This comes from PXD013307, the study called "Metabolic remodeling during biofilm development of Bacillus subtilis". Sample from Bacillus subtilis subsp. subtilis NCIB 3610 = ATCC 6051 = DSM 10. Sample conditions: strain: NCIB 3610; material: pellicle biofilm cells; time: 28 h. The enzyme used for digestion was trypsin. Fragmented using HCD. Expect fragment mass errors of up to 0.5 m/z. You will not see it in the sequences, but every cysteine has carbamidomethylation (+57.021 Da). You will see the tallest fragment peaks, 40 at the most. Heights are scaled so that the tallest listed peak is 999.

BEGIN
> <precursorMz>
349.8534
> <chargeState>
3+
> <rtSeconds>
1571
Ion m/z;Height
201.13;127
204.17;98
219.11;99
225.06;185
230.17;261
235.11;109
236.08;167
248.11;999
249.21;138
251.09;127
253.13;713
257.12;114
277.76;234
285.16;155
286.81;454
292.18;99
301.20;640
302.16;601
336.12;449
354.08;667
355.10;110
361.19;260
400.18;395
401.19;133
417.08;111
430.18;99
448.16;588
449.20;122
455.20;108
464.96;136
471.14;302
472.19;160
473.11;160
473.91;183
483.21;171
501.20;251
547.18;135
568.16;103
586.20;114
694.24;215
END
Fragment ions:
- y4 2+, 225.06
- y2, 248.11
- b4 2+, 251.09
- b3-H2O, 336.12
- b3, 354.08
- b3 isotope, 355.10
- y3, 361.19
- y4, 448.16
- y4 isotope, 449.20
- y8 2+, 473.91
- b4, 501.20
Peptide call: TDHFVSLTK, 99%
Modifications: none; Mass error: -1.2 ppm; Explained intensity: 38%; Cleavages seen: 6 of 8; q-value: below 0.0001; Species: Bacillus subtilis; Observed mass: 1046.538 Da; Stretches of unproven order: D2-H3, T8-K9